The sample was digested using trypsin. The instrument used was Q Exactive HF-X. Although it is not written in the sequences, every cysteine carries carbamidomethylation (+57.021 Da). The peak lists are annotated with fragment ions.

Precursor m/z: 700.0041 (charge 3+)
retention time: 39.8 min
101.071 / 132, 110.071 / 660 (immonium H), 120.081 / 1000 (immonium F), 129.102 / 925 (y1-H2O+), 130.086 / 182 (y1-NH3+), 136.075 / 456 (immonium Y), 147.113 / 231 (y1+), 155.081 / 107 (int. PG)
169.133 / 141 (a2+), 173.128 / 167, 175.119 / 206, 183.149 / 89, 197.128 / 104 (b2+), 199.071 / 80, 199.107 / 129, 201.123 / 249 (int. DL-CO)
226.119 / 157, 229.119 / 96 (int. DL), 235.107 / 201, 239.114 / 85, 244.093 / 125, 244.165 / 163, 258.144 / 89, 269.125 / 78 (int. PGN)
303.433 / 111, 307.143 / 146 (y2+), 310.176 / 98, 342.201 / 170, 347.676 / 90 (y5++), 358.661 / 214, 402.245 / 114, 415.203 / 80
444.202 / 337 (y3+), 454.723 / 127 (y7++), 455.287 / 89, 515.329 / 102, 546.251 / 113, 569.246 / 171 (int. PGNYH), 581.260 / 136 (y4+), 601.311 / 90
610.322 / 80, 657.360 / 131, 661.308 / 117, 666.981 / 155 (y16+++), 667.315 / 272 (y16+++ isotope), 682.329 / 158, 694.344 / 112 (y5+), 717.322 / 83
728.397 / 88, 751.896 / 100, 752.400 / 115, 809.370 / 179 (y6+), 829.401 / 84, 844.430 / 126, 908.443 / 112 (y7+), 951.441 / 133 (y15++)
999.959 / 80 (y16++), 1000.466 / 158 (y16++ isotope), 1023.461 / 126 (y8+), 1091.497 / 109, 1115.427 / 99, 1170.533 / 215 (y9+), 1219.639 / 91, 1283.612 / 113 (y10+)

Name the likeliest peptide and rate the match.
VPGNYHFLFDVDLHHCK - secure, 99%